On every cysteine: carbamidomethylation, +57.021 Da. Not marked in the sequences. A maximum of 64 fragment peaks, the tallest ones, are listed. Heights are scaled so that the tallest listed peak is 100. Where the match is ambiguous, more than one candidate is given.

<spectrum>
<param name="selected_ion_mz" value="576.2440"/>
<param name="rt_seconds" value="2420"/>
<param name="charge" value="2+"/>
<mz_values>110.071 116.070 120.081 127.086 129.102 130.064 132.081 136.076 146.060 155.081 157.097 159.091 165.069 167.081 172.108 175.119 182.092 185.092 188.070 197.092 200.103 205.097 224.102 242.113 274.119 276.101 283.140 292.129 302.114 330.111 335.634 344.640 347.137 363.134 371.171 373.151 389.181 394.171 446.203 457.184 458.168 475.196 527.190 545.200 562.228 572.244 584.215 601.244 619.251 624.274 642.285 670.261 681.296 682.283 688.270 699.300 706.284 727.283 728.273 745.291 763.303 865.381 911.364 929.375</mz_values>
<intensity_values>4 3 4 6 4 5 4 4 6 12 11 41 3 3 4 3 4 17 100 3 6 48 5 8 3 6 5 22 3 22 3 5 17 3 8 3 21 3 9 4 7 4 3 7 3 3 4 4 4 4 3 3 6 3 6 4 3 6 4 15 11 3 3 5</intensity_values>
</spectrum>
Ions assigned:
  127.086 internal GP-CO
  155.081 internal GP
  157.097 internal PS-CO
  159.091 imm. W
  167.081 internal PS-H2O
  172.108 a2
  182.092 b2-H2O
  185.092 internal PS
  200.103 b2
  205.097 y1
  224.102 internal SGP-H2O
  242.113 internal SGP
  274.119 y2-H2O
  276.101 internal M[+15.9949]Q
  283.140 b3-CH4SO
  292.129 y2
  330.111 b3-NH3
  347.137 b3
  363.134 internal M[+15.9949]QS
  371.171 y3-H2O
  389.181 y3
  446.203 y4
  457.184 b4-H2O
  458.168 b4-NH3
  475.196 b4
  545.200 b5-NH3
  562.228 b5
  572.244 y6-H2O
  601.244 b6-H2O
  619.251 b6
  642.285 b7-CH4SO
  688.270 b7-H2O
  699.300 b8-CH4SO
  706.284 b7
  745.291 b8-H2O
  763.303 b8
  929.375 b10-H2O
Assignment: QAM[+15.9949]QSGSGPSW
How sure: high, 99%
Modified residues: oxidation on M3
Calculated monoisotopic mass: 1150.4713 Da
Precursor error: +1.8 ppm
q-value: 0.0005
Precursor neutral mass: 1150.473 Da
Residues whose order the peaks leave open: Q1-A2

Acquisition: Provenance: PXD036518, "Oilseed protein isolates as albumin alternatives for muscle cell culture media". Experimental condition: organism: Brassica napus; material: rapeseed protein isolate; extract: alkaline extraction, acid precipitation, soluble at pH 7.2, ultrafiltration 3 kDa. Protein cleavage by trypsin. These are HCD spectra acquired on Orbitrap Exploris 480.